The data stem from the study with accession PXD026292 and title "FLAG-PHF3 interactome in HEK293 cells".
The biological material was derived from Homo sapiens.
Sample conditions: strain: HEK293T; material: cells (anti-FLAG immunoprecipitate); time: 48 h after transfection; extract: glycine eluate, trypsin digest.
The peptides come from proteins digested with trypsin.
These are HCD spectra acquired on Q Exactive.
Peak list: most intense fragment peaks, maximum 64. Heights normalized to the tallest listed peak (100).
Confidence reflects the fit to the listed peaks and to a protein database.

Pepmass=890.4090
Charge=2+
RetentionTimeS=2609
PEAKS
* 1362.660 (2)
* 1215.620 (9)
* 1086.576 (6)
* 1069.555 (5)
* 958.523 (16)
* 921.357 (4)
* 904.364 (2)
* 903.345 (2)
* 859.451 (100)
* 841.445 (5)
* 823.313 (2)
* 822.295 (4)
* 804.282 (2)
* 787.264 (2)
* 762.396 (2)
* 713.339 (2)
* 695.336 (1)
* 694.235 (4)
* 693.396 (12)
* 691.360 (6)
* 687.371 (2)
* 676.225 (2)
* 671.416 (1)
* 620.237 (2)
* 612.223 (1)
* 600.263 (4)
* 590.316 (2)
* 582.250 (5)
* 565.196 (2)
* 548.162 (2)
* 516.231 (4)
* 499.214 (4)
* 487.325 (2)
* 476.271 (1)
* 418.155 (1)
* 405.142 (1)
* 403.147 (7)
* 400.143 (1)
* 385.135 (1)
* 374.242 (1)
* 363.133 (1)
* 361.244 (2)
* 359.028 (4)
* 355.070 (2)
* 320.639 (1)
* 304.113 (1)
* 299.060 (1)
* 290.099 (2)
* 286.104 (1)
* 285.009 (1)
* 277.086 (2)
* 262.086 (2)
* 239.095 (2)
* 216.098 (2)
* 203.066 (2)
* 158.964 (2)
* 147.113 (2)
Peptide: SDTNM(ox)EQVPATNDTIK (99%)
Modified residues: oxidation on M5
Elemental formula: C71H118N20O31S
Calculated monoisotopic mass: 1778.7993 Da
Explained intensity: 77%
Bond coverage: 13 of 15
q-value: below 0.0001
Organism: Homo sapiens
Measured neutral mass: 1778.803 Da
Annotated peaks: 147.11 -> y1; 361.24 -> y3; 476.27 -> y4; 590.32 -> y5; 691.36 -> y6; 762.40 -> y7; 859.45 -> y8; 958.52 -> y9; 1086.58 -> y10; 1215.62 -> y11; 1362.66 -> y12; 203.07 -> b2; 304.11 -> b3; 418.16 -> b4; 565.20 -> b5; 694.24 -> b6; 822.30 -> b7; 921.36 -> b8; 841.45 -> y8-H2O; 1069.56 -> y10-NH3; 286.10 -> b3-H2O; 400.14 -> b4-H2O; 548.16 -> b5-NH3; 676.23 -> b6-H2O; 804.28 -> b7-H2O; 903.35 -> b8-H2O; 216.10 -> internal-TN; 262.09 -> internal-NM(ox); 277.09 -> internal-M(ox)E; 363.13 -> internal-TNM(ox); 405.14 -> internal-M(ox)EQ; 499.21 -> internal-PATND; 600.26 -> internal-PATNDT